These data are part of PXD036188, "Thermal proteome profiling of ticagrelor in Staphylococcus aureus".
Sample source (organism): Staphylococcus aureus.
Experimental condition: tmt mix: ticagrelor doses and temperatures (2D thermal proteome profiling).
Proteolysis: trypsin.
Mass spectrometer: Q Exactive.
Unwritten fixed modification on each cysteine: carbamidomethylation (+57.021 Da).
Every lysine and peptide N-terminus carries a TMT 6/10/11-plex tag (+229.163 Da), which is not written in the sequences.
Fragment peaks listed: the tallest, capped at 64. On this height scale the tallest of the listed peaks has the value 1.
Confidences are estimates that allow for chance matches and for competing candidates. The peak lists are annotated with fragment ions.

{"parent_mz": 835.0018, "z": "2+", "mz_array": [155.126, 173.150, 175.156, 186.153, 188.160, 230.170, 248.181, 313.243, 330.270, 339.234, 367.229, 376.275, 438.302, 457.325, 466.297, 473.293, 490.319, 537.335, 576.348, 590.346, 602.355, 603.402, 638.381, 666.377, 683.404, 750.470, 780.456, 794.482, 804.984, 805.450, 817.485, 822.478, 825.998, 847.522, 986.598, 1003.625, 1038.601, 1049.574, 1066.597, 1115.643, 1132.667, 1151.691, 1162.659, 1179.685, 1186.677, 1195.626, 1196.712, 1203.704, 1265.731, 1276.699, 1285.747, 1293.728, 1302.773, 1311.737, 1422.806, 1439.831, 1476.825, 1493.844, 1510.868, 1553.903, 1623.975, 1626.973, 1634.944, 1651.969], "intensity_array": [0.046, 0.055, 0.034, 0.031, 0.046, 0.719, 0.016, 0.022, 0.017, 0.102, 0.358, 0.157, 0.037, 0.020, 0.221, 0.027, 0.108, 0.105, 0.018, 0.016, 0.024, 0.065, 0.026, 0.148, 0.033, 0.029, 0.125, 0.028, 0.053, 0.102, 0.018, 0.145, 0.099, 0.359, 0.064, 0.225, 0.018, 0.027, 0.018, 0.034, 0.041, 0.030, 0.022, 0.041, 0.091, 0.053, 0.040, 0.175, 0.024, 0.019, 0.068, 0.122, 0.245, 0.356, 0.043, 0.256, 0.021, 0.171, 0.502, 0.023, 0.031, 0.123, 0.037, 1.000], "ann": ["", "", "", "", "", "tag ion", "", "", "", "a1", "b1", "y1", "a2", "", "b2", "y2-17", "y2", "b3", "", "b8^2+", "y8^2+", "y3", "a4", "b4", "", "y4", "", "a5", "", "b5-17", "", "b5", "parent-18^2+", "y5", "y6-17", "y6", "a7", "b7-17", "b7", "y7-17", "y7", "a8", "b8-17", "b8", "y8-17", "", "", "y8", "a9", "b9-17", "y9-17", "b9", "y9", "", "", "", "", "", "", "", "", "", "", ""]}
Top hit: HVAERPFLNK, very high
Elemental formula: C71[13C]8H127N19[15N]2O18
Theoretical neutral mass: 1667.9877 Da
Intensity explained: 56%
Backbone bonds with an ion: 9 of 9
Measured neutral mass: 1667.989 Da